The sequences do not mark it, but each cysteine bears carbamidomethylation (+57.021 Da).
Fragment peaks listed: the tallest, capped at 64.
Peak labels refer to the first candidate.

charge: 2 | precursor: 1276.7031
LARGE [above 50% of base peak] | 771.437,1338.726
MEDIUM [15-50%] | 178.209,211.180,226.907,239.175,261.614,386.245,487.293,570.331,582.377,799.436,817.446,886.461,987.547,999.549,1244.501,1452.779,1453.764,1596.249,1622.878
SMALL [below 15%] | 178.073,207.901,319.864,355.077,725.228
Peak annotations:
y7	771.437
y8 +D	886.461
y9 +L	999.549
y12 +PEI	1338.726
y13 +N	1452.779
y15 +GL	1622.878
b2 +(+26)-VL	239.175
b3 +F	386.245
b4 +T	487.293
b7 +TQT	817.446
b9 +LG	987.547
b5-H2O	570.331
b7-H2O	799.436
a2	211.180
Peptide: (+26)-VLFTTQTLGLNPEILDGPEIISR [90%]
Theoretical neutral mass: 2551.3898 Da
Neutral mass: 2551.392 Da
Order not shown by the fragments: V1-L2, T5-T7, P12-I14, G17-R23

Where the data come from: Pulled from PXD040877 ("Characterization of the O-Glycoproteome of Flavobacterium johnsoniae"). Taxon: Flavobacterium johnsoniae UW101. Sample conditions: strain: UW101; extract: SDS-PAGE gel bands, trypsin digest. The peptides come from proteins digested with trypsin. Which instrument? Orbitrap Fusion Lumos.